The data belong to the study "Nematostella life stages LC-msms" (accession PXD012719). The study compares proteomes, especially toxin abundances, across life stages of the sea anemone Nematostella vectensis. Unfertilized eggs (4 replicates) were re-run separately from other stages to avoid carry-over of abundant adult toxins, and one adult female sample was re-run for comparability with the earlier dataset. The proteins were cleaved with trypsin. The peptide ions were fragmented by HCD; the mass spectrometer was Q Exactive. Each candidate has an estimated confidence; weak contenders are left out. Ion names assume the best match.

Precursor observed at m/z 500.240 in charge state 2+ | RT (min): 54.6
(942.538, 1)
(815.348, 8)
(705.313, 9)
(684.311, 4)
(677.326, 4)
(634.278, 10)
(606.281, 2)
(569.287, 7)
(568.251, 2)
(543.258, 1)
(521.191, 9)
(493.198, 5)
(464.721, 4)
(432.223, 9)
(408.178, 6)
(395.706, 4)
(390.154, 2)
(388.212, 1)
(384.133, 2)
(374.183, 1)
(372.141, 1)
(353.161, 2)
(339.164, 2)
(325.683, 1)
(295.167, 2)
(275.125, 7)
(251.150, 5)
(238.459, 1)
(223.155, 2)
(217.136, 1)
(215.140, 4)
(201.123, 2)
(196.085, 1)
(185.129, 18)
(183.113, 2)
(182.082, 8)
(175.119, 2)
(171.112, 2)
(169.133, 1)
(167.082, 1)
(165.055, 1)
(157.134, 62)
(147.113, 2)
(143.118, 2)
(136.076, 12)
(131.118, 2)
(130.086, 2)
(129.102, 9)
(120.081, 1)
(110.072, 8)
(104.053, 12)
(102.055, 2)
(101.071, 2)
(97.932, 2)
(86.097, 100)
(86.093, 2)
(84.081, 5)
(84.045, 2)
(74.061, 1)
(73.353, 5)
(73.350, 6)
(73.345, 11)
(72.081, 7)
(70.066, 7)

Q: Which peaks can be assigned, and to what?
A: {"y1 +Y": 182.082, "y2 +I": 295.167, "y3 +H": 432.223, "y4 +H": 569.287, "y5 +D": 684.311, "y6 +M": 815.348, "y6++": 408.178, "y7++ +L": 464.721, "b2 +AL": 185.129, "b5 +MDH": 568.251, "b6 +H": 705.313, "b6++": 353.161, "a2": 157.134, "int(HI-CO)": 223.155, "int(HI)": 251.150, "int(HH)": 275.125, "int(MDH)": 384.133, "int(HHI)": 388.212, "int(DHH)": 390.154, "int(MDHH)": 521.191, "imm. L/I": 86.097, "imm. M": 104.053, "imm. H": 110.072, "imm. Y": 136.076}

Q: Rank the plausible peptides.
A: ALMDHHIY (confidence 99%)